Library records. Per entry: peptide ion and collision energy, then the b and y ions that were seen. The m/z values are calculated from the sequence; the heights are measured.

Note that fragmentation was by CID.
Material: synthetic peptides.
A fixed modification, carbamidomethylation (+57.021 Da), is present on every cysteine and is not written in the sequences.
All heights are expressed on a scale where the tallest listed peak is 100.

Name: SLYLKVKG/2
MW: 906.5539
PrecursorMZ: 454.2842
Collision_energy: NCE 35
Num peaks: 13
201.1234 27 b2
204.1343 4 y2
303.2027 6 y3
354.2262 79 y6^2
364.1867 15 b3
410.7682 13 y7^2
416.7682 3 b7^2
431.2976 23 y4
477.2708 4 b4
544.3817 38 y5
605.3657 1 b5
704.4341 6 b6
707.4450 100 y6

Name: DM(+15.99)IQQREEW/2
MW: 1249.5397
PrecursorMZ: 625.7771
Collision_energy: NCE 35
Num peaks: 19
205.0972 20 y1
263.0696 25 b2
334.1397 5 y2
376.1537 18 b3
394.6896 2 b6^2
459.2109 8 b7^2
463.1823 2 y3
494.7460 2 y7^2
504.2122 12 b4
523.7322 61 b8^2
568.2637 5 y8^2
619.2834 19 y4
632.2708 3 b5
747.3420 30 y5
788.3719 17 b6
875.4006 37 y6
917.4146 33 b7
988.4847 26 y7
1046.4572 100 b8

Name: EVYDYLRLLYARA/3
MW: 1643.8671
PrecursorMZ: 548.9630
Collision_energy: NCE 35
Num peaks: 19
229.1183 2 b2
240.6319 4 y4^2
246.1561 1 y2
297.1739 2 y5^2
317.1932 12 y3
353.7159 2 y6^2
431.7665 23 y7^2
470.2322 2 b7^2
480.2565 100 y4
488.3085 29 y8^2
507.2086 1 b4
526.7742 12 b8^2
569.8402 18 y9^2
583.3162 4 b9^2
593.3406 10 y5
627.3537 30 y10^2
700.3665 1 b11^2
706.4246 8 y6
708.8853 50 y11^2

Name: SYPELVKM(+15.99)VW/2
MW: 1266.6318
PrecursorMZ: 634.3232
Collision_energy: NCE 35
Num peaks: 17
205.0972 7 y1
251.1026 2 b2
304.1656 2 y2
451.2010 1 y3
477.1980 3 b4
482.7440 8 b8^2
509.2755 100 y8^2
532.2783 15 b9^2
579.2960 6 y4
590.2820 3 b5
678.3643 4 y5
689.3505 4 b6
791.4484 3 y6
817.4454 1 b7
964.4808 5 b8
1017.5438 7 y8
1063.5492 31 b9

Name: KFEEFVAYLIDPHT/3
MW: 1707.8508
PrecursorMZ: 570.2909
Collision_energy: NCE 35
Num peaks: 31
235.1057 9 y4^2
257.1244 6 y2
291.6477 6 y5^2
348.1898 14 y6^2
354.1772 49 y3
390.7000 4 b6^2
405.2133 14 b3
426.2185 12 b7^2
429.7214 23 y7^2
465.2400 6 y8^2
469.2041 57 y4
507.7502 51 b8^2
514.7742 8 y9^2
534.2559 9 b4
564.2922 7 b9^2
582.2882 80 y5
620.8342 100 b10^2
652.8297 5 y11^2
678.3477 28 b11^2
681.3243 7 b5
695.3723 28 y6
726.8741 2 b12^2
780.3926 13 b6
790.8852 1 y13^2
795.4036 15 b13^2
851.4298 24 b7
858.4356 10 y7
929.4727 3 y8
1014.4931 28 b8
1028.5411 3 y9
1127.5771 13 b9

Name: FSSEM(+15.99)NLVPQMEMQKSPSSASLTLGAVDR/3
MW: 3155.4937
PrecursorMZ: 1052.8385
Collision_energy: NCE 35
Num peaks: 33
517.2729 2 y5
630.3569 2 y6
637.3409 2 y13^2
731.4046 3 y7
744.9045 4 y15^2
808.9338 2 y16^2
825.3447 3 b7
844.4887 3 y8
874.4540 5 y17^2
924.4131 11 b8
931.5208 3 y9
938.9753 2 y18^2
942.4205 3 b16^2
990.9468 1 b17^2
1002.5579 2 y10
1004.4955 3 y19^2
1021.4659 6 b9
1034.4629 3 b18^2
1089.5898 2 y11
1117.0511 100 y21^2
1166.5854 18 y22^2
1176.6219 1 y12
1213.5554 2 b22^2
1223.1274 4 y23^2
1264.0793 1 b23^2
1273.6747 9 y13
1280.5649 6 b11
1349.1321 1 b25^2
1353.6666 4 y25^2
1360.7067 4 y14
1409.6075 1 b12
1461.7039 1 y27^2
1491.6982 1 b28^2

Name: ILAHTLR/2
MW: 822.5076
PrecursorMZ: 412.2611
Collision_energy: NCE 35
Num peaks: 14
175.1190 2 y1
227.1754 26 b2
263.6584 15 y4^2
288.2030 3 y2
298.2125 5 b3
299.1770 62 y5^2
355.7190 43 y6^2
389.2507 19 y3
435.2714 5 b4
526.3096 25 y4
536.3191 2 b5
597.3467 100 y5
649.4032 2 b6
710.4308 7 y6

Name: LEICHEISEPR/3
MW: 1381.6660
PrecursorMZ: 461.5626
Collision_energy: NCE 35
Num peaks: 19
243.1339 24 b2
244.6268 3 y4^2
272.1717 18 y2
356.2180 2 b3
391.6787 4 b6^2
401.2143 1 y3
434.2196 18 y7^2
448.2207 6 b7^2
488.2463 11 y4
514.2349 20 y8^2
556.2581 4 b9^2
570.7770 100 y9^2
601.3304 4 y5
635.2982 32 y10^2
653.3076 3 b5
730.3730 2 y6
782.3502 2 b6
867.4319 2 y7
895.4342 1 b7

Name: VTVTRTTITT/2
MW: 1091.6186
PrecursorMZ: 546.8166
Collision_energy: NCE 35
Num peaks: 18
201.1234 11 b2
221.1132 43 y2
334.1973 7 y3
401.2395 5 b4
435.2449 5 y4
436.7636 9 b8^2
446.7585 11 y8^2
487.2875 95 b9^2
497.2824 7 y9^2
536.2926 5 y5
557.3406 7 b5
658.3882 9 b6
692.3937 7 y6
759.4359 23 b7
793.4414 16 y7
872.5200 100 b8
892.5098 27 y8
973.5677 16 b9

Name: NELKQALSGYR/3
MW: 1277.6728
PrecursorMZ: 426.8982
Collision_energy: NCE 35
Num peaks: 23
241.6215 17 y4^2
244.0928 28 b2
298.1635 9 y5^2
333.6821 2 y6^2
338.1823 6 y2
342.6874 15 b6^2
357.1768 8 b3
395.2037 32 y3
397.7114 2 y7^2
399.2294 47 b7^2
442.7455 11 b8^2
461.7589 19 y8^2
471.2562 2 b9^2
482.2358 100 y4
485.2718 2 b4
518.3009 84 y9^2
582.8222 7 y10^2
595.3198 8 y5
613.3304 3 b5
666.3569 2 y6
684.3675 22 b6
794.4155 1 y7
797.4516 5 b7

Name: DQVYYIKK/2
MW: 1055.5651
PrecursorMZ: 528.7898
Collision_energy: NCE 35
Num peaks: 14
244.0928 69 b2
275.2078 8 y2
276.1812 1 y4^2
343.1612 22 b3
388.2918 7 y3
407.2471 4 y6^2
471.2764 49 y7^2
506.2245 6 b4
551.3552 23 y4
669.2878 9 b5
714.4185 100 y5
782.3719 11 b6
813.4869 98 y6
910.4669 1 b7

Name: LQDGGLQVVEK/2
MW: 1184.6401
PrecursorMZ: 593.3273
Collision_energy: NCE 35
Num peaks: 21
242.1499 25 b2
276.1554 6 y2
357.1768 12 b3
358.2211 2 y6^2
375.2238 10 y3
414.1983 2 b4
471.2198 5 b5
472.7560 2 y9^2
474.2922 7 y4
536.7853 14 y10^2
584.3038 54 b6
602.3508 9 y5
712.3624 3 b7
715.4349 5 y6
772.4564 6 y7
811.4308 5 b8
829.4778 18 y8
910.4993 6 b9
944.5048 100 y9
1039.5419 7 b10
1072.5634 1 y10